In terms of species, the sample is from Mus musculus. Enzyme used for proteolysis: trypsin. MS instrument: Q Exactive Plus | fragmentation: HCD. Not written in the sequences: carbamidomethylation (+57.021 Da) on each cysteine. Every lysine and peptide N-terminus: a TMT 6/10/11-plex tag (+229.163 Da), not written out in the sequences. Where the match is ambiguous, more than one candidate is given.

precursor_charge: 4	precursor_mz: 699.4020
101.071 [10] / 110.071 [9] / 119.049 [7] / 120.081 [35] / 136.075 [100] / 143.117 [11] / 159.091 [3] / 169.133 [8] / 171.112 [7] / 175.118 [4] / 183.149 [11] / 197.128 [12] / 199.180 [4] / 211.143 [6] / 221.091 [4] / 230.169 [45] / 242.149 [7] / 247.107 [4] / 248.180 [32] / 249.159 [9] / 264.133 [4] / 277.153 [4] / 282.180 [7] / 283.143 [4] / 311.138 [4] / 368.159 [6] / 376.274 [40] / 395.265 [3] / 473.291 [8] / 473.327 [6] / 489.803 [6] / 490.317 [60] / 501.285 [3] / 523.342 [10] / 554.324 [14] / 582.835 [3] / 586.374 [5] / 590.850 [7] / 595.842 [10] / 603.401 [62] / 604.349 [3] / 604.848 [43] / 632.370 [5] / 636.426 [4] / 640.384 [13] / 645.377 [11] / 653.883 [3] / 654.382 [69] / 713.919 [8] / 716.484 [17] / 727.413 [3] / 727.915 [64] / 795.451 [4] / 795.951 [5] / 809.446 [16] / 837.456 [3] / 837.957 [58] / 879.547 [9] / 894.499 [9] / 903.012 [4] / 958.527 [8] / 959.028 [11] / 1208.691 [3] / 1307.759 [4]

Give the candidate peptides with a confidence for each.
VKYEETVFYGLQYILNK
Probability correct: 0.99

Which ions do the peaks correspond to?
376.274,y1
490.317,y2
603.401,y3
716.484,y4
879.547,y5
489.803,b4++
554.324,b5++
1208.691,b6
604.848,b6++
1307.759,b7
654.382,b7++
727.915,b8++
809.446,b9++
837.957,b10++
894.499,b11++
958.527,b12++
473.291,y2-NH3
586.374,y3-NH3
595.842,b6-H2O++
645.377,b7-H2O++
143.117,internal-GL-CO
171.112,internal-GL
221.091,internal-YG
242.149,internal-LQ
249.159,internal-YI-CO
277.153,internal-YI
283.143,internal-FY-CO
311.138,internal-FY
368.159,internal-FYG
101.071,immonium Q
120.081,immonium F
136.075,immonium Y
230.169,whole tag
959.028,b12++ isotope

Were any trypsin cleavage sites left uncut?
missed=1; after K2.

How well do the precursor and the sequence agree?
Computed m/z 699.4054, giving -4.9 ppm error.

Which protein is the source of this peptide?
Nicotinamide phosphoribosyltransferase (Nampt, Q99KQ4), residues 52 to 68.

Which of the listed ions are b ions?
b4, b5, b6, b7, b8, b9, b10, b11 and b12.